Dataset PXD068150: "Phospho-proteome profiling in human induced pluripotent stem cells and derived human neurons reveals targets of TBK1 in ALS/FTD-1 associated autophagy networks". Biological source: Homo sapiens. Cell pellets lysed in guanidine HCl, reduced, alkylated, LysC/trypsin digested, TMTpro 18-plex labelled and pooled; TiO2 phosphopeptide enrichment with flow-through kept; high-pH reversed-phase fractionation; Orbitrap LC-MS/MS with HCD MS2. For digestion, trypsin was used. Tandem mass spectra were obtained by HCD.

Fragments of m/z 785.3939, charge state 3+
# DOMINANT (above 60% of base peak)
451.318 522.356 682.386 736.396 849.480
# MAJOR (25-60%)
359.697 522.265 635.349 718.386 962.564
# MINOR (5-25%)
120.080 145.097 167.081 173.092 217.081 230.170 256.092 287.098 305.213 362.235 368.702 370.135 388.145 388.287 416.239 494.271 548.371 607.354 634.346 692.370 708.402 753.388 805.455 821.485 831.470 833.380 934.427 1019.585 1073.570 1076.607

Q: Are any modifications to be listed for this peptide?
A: Yes, this peptide has a TMTpro tag on the N-terminus, carbamidomethylation on C2, trioxidation on C14, carbamidomethylation on C15 and a TMTpro tag on K17.

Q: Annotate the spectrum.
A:
y1	451.318
y2	522.356
y3	682.386
y4	833.380
y5	934.427
b1	362.235
b2	522.265
b3	635.349
b4	736.396
b5	849.480
b6	962.564
b7	1019.585
b8	1076.607
b4-H2O	718.386
b5-H2O	831.470
a2	494.271
a3	607.354
a4	708.402
a5	821.485
internal TA-CO	145.097
internal TA	173.092
internal DT	217.081
internal GGGD	287.098
intact tag	305.213

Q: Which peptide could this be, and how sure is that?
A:
1. [+304.2071]-GC[+57.0215]ITIIGGGDTATC[+47.9847]C[+57.0215]AK[+304.2071] | probable, 90%